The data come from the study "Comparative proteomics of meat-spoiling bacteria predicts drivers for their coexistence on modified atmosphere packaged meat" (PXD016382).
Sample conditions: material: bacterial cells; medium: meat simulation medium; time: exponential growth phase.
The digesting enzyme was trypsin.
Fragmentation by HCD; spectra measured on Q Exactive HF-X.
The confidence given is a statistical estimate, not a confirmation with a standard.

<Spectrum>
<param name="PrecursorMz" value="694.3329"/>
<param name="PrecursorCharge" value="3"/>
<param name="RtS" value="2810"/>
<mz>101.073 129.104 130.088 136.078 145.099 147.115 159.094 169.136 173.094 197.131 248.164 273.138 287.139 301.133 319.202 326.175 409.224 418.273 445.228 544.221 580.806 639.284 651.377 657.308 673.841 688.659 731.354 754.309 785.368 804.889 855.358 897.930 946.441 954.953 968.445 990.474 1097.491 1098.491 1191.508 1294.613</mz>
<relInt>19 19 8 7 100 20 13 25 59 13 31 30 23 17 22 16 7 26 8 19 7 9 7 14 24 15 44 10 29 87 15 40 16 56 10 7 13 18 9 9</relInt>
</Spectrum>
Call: TANWFDADRDENLDVATK
Confidence: 99%
PTMs: none; Formula: C89H133N25O33; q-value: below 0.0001; Source protein: FIG009688: Thioredoxin (C122C_1497, A0A9Q3SU14); Protein's organism: Leuconostoc gasicomitatum; Measured neutral mass: 2079.977 Da; Stretches of unproven order: A7-D8, R9-D14
Labelled peaks: 147.115 y1, 248.164 y2, 319.202 y3, 418.273 y4, 580.806 y10^2+, 673.841 y12^2+, 731.354 y13^2+, 804.889 y14^2+, 897.930 y15^2+, 954.953 y16^2+, 990.474 y17^2+, 173.094 b2, 287.139 b3, 129.104 y1-H2O, 130.088 y1-NH3, 946.441 y16-NH3^2+, 145.099 a2, 688.659 precursor-NH3^3+, 159.094 imm. W
Apparently also in the isolation window: HYNEIQPVELTDDDFSR (3+, m/z 693.33): 301.133 b2, 409.224 y3, 544.221 b4, 639.284 y5, 657.308 b5, 754.309 y6, 785.368 b6, 855.358 y7, 968.445 y8, 1097.491 y9